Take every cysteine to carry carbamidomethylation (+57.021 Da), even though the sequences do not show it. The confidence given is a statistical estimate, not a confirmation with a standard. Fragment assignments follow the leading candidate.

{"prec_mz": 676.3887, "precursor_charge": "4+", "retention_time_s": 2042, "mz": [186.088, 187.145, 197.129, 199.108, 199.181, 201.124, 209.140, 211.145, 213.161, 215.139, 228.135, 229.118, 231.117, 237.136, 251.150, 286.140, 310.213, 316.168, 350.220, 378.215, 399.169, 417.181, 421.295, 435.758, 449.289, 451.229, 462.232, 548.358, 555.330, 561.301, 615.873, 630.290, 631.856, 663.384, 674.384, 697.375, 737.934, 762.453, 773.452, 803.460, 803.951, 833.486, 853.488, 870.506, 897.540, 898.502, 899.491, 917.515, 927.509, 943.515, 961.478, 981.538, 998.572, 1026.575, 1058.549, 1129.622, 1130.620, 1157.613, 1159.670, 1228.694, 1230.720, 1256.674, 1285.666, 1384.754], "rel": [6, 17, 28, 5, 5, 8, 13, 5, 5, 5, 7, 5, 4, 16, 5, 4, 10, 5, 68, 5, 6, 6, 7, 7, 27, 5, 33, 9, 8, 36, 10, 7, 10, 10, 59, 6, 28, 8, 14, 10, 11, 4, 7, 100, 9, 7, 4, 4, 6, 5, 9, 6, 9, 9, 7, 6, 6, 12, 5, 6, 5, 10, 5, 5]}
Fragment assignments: 462.232 = y(4); 561.301 = y(5) +V; 674.384 = y(6) +I; 773.452 = y(7) +V; 870.506 = y(8) +P; 435.758 = y(8)^2; 998.572 = y(9) +Q; 213.161 = b(2) +VL; 350.220 = b(3) +H; 449.289 = b(4) +V; 548.358 = b(5) +V; 663.384 = b(6) +D; 762.453 = b(7) +V; 833.486 = b(8) +A; 615.873 = b(12)^2; 737.934 = b(14)^2 +PF; 803.460 = b(15)^2 +M; 853.488 = y(8)-NH3; 981.538 = y(9)-NH3; 898.502 = y(16)-NH3^2; 421.295 = a(4); 197.129 = internal-PV; 209.140 = internal-HV-CO; 228.135 = internal-VQ; 231.117 = internal-MV; 237.136 = internal-HV; 251.150 = internal-LH; 286.140 = internal-DVA; 310.213 = internal-PVI; 316.168 = internal-APF; 451.229 = internal-HVVD
Candidate peptides:
1. VLHVVDVAGLRAPFMVQPVIVGTER: 0.99
Modified residues: none
Formula: C123H204N34O32S
From protein: Putative Universal stress protein UspA (NITMOv2_3819, A0A0K2GH77)
Organism: Nitrospira moscoviensis
Precursor neutral mass: 2701.526 Da

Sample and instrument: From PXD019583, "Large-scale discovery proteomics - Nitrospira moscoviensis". Biological source: Nitrospira moscoviensis. Sample conditions: strain: M-1; genome: NZ_CP011801.1; material: cells; medium: NOB mineral salts medium with nitrite; setting: membrane bioreactor, steady state; extract: membrane protein fraction (DDM solubilised). The digesting enzyme was trypsin. The peptides were measured on Q Exactive.